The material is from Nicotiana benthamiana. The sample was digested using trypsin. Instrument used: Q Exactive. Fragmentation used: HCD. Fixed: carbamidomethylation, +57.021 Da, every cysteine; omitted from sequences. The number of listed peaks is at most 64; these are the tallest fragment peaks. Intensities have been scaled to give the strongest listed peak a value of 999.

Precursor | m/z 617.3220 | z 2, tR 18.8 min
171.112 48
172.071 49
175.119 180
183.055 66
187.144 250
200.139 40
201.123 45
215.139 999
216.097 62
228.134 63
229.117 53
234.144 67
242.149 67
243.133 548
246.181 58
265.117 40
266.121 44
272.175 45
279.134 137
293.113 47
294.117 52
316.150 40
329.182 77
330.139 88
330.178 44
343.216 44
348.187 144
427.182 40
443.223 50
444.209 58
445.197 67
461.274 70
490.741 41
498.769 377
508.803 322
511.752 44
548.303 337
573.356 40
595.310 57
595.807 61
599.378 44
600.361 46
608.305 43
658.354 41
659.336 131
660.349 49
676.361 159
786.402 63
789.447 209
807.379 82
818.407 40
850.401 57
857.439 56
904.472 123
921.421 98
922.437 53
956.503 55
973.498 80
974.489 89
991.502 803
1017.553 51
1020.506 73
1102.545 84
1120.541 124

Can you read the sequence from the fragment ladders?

From precursor m/z 617.3220 and charge 2+, the neutral mass comes to 1232.629 Da.

y ions, from the C-terminus, starting at water plus a proton (19.018):
y2 234.144: +215.126 = maybe K + S; order not shown
y3 348.187: +114.043 = N
y4 461.274: +113.087 = L/I
y5 548.303: +87.029 = S
y6 676.361: +128.058 = Q
y7 789.447: +113.086 = L/I
y8 904.472: +115.025 = D
y9 991.502: +87.030 = S
y10 1120.541: +129.039 = E
Whole peptide (MH+) minus the last y ion: 113.10 = L/I

Partial sequence: LESDLQSLN(215.126 Da). L is written for L/I.

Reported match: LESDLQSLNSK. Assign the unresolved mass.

The gap of 215.126 is SK, calculated 215.127.
The whole peptide comes to 1232.625 Da, against 1232.629 measured.

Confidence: secure
Assigned peaks: 234.144 -> y2 | 348.187 -> y3 | 461.274 -> y4 | 548.303 -> y5 | 676.361 -> y6 | 789.447 -> y7 | 904.472 -> y8 | 991.502 -> y9 | 1120.541 -> y10 | 243.133 -> b2 | 330.178 -> y3-18 | 658.354 -> y6-18 | 659.336 -> y6-17 | 973.498 -> y9-18 | 1102.545 -> y10-18 | 427.182 -> b4-18 | 215.139 -> a2 | 200.139 -> internal-LN-28 | 201.123 -> internal-SL | 216.097 -> internal-QS | 228.134 -> internal-LN | 229.117 -> internal-DL | 242.149 -> internal-LQ | 316.150 -> internal-SDL | 329.182 -> internal-LQS | 443.223 -> internal-QSLN | 444.209 -> internal-SDLQ